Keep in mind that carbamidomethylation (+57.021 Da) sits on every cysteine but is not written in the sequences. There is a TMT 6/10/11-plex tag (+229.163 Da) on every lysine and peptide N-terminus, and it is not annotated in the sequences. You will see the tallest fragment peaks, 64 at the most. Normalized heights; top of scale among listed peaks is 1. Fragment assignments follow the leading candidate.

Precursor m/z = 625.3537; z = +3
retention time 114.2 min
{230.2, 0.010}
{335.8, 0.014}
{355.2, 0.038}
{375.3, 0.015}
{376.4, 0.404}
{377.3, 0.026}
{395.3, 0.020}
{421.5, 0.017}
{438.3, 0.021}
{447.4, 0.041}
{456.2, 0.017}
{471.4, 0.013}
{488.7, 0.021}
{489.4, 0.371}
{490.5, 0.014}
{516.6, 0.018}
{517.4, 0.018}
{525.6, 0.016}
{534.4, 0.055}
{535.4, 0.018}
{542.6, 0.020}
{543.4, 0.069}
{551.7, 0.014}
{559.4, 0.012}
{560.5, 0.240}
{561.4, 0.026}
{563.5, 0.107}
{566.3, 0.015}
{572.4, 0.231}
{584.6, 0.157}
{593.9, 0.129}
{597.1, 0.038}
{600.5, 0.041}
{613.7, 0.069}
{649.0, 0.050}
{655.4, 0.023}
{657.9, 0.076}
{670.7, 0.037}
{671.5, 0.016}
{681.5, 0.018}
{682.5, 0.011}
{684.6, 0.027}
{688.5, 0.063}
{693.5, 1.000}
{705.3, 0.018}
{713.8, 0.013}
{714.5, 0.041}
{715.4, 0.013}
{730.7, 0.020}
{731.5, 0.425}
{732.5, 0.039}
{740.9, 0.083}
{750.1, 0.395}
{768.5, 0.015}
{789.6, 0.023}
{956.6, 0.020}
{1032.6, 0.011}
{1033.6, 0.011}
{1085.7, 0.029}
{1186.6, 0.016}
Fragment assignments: 376.4 y1, 377.3 y1 isotope, 489.4 y2, 490.5 y2 isotope, 534.4 b8-H2O++, 560.5 y3, 561.4 y3 isotope, 563.5 y8-H2O++, 572.4 y8++ or a4, 593.9 b9++, 600.5 b4, 649.0 b10-H2O++, 657.9 b10++, 684.6 b11-H2O++, 688.5 y4, 693.5 b11++, 731.5 b5, 732.5 b5 isotope, 740.9 b12-H2O++, 750.1 b12++, 789.6 y5, 956.6 b7, 1085.7 b8, 1186.6 b9
Peptide: ADALMPQETQALK
Confidence: 0.99
Modifications: only the fixed ones
Formula: C76[13C]8H142N18[15N]2O25S
Theoretical neutral mass: 1873.0385 Da
Mass error: +0.4 ppm
Matched intensity: 81%
Protein's organism: Homo sapiens
Order not fixed by the main ion series: A1-L4, P6-Q7

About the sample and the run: The sample derives from Homo sapiens. Sample details: run type: fraction series; strain: Jurkat; material: cells; health: T-cell acute lymphoblastic leukemia cell line; time: 4 hours; tmt channels: vehicle (DMSO) x3, ALV1 1 µM, ALV2 1 µM; fraction: 20. The proteins underwent trypsin digestion. Acquired on Orbitrap Fusion Lumos with CID. Fragment tolerance: 0.5 m/z.